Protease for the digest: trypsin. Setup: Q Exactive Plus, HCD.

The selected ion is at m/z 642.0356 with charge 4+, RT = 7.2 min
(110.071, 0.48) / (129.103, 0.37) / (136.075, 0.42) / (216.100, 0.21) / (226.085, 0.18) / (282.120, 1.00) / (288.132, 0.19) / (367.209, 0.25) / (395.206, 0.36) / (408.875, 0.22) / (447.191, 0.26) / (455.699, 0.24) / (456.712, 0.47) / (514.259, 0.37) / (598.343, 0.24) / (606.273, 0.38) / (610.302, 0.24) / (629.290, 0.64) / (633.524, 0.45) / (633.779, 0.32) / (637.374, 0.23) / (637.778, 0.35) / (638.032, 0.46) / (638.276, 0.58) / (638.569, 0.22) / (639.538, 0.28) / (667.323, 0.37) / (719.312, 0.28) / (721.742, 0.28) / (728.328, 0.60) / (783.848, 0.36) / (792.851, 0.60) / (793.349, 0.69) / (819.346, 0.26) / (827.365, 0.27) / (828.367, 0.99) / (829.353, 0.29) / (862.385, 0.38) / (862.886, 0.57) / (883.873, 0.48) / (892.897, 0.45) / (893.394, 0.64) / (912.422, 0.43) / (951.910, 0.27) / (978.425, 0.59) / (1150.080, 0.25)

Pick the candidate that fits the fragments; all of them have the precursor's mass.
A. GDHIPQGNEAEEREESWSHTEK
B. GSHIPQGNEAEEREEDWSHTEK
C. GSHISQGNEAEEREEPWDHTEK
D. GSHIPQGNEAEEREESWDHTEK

Select C (GSHISQGNEAEEREEPWDHTEK). Counting the matched b and y ions gives 1 for A, 3 for B, 15 for C and 4 for D.

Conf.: secure
Fragment assignments: 110.071: imm H, 129.103: y1-H2O, 216.100: SQ internal, 282.120: b3, 367.209: a4, 395.206: b4, 447.191: b9-NH3++, 455.699: b9++, 456.712: y7++, 514.259: y4, 610.302: b6, 629.290: y5, 637.778: precursor-NH3++++, 638.032: precursor-NH3++++ isotope, 667.323: b7, 719.312: y11-H2O++, 728.328: y11++, 783.848: y12-H2O++, 792.851: y12++, 793.349: y12++ isotope, 827.365: b15++, 828.367: y13++, 883.873: y14-H2O++, 892.897: y14++, 893.394: y14++ isotope, 912.422: y7, 978.425: y16++